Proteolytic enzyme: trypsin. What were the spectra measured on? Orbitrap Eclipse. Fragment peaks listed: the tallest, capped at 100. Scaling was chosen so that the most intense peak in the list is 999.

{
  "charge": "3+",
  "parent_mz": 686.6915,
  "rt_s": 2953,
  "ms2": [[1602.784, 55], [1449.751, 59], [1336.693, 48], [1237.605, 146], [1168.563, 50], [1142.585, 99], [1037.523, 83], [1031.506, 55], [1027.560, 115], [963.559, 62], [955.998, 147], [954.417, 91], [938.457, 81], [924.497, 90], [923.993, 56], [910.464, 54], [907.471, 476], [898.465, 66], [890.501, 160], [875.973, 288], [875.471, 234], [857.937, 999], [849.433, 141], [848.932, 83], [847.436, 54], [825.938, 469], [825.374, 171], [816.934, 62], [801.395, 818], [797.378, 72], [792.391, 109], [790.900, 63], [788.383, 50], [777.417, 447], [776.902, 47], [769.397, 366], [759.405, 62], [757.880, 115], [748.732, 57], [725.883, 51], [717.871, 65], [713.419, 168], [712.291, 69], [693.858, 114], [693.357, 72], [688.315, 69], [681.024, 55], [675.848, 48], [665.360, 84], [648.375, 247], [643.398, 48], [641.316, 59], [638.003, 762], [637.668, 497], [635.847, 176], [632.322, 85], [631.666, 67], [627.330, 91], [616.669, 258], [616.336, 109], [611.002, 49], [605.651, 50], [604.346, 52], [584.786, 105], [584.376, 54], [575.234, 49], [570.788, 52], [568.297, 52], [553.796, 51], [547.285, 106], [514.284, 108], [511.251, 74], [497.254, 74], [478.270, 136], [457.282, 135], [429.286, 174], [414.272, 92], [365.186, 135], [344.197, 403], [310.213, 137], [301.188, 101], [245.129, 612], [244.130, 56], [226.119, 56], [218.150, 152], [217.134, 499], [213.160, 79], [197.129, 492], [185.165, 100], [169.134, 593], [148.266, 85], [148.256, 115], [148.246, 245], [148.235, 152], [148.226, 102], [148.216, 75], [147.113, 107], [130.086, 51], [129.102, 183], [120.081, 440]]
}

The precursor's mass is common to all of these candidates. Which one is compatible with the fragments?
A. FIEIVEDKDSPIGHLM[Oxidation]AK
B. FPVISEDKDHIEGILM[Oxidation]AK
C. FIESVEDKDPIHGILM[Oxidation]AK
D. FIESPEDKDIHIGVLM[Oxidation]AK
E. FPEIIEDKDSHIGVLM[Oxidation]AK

FPVISEDKDHIEGILM[Oxidation]AK, labeled B.

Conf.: high
Peaks accounted for:
| m/z | ion |
|---|---|
| 147.113 | y1 |
| 218.150 | y2 |
| 365.186 | y3 |
| 478.270 | y4 |
| 648.375 | y6 |
| 777.417 | y7 |
| 890.501 | y8 |
| 1027.560 | y9 |
| 514.284 | y9^2 |
| 1142.585 | y10 |
| 635.847 | y11^2 |
| 693.357 | y12^2 |
| 757.880 | y13^2 |
| 801.395 | y14^2 |
| 857.937 | y15^2 |
| 907.471 | y16^2 |
| 955.998 | y17^2 |
| 637.668 | y17^3 |
| 245.129 | b2 |
| 344.197 | b3 |
| 457.282 | b4 |
| 788.383 | b7 |
| 1031.506 | b9 |
| 1168.563 | b10 |
| 584.786 | b10^2 |
| 790.900 | b14^2 |
| 847.436 | b15^2 |
| 129.102 | y1-H2O |
| 130.086 | y1-NH3 |
| 301.188 | y3-CH4SO |
| 414.272 | y4-CH4SO |
| 584.376 | y6-CH4SO |
| 713.419 | y7-CH4SO |
| 759.405 | y7-H2O |
| 963.559 | y9-CH4SO |
| 627.330 | y11-NH3^2 |
| 725.883 | y13-CH4SO^2 |
| 769.397 | y14-CH4SO^2 |
| 792.391 | y14-H2O^2 |
| 825.938 | y15-CH4SO^2 |
| 848.932 | y15-H2O^2 |
| 875.471 | y16-CH4SO^2 |
| 923.993 | y17-CH4SO^2 |
| 898.465 | b8-H2O |
| 632.322 | b11-H2O^2 |
| 217.134 | a2 |
| 429.286 | a4 |
| 665.360 | parent-CH4SO^3 |
| 169.134 | int(PV-CO) |
| 185.165 | int(VI-CO) |
| 197.129 | int(PV) |
| 213.160 | int(VI) |
| 244.130 | int(DK) |
| 310.213 | int(PVI) |
| 641.316 | int(PVISED) |
| 120.081 | immonium F |
| 638.003 | y17^3 M+1 |
| 693.858 | y12^2 M+1 |
| 849.433 | y15-H2O^2 M+1 |
| 875.973 | y16-CH4SO^2 M+1 |
| 924.497 | y17-CH4SO^2 M+1 |